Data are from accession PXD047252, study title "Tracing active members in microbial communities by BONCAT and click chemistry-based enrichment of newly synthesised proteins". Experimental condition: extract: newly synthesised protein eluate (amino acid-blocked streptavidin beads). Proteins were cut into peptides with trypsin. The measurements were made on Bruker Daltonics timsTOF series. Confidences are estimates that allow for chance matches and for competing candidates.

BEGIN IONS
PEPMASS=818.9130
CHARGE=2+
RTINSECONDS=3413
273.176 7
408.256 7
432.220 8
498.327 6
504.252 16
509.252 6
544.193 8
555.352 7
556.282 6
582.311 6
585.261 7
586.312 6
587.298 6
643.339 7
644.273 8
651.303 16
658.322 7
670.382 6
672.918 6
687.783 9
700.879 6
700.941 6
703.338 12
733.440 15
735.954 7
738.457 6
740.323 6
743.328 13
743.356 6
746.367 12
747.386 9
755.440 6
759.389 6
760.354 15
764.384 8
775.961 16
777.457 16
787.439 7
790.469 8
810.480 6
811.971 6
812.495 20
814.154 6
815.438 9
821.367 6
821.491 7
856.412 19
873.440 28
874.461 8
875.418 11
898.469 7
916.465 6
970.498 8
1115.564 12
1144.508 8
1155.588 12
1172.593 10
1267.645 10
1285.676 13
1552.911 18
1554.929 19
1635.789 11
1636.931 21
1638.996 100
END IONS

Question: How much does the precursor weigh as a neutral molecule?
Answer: Multiplying (m/z − 1.00728) by 2 gives a neutral mass of 1635.811 Da.

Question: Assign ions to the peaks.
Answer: 651.303 is y(6) | 764.384 is y(7) | 556.282 is b(5) | 703.338 is b(6) | 760.354 is b(7) | 873.440 is b(8) | 1115.564 is b(10) | 1172.593 is b(11) | 1285.676 is b(12) | 504.252 is y(5)-H2O | 746.367 is y(7)-H2O | 916.465 is y(9)-H2O | 743.328 is b(7)-NH3 | 856.412 is b(8)-NH3 | 1155.588 is b(11)-NH3 | 1267.645 is b(12)-H2O | 432.220 is internal-NFGI

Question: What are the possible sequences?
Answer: {"VINDNFGIIEGLMTT": "99%"}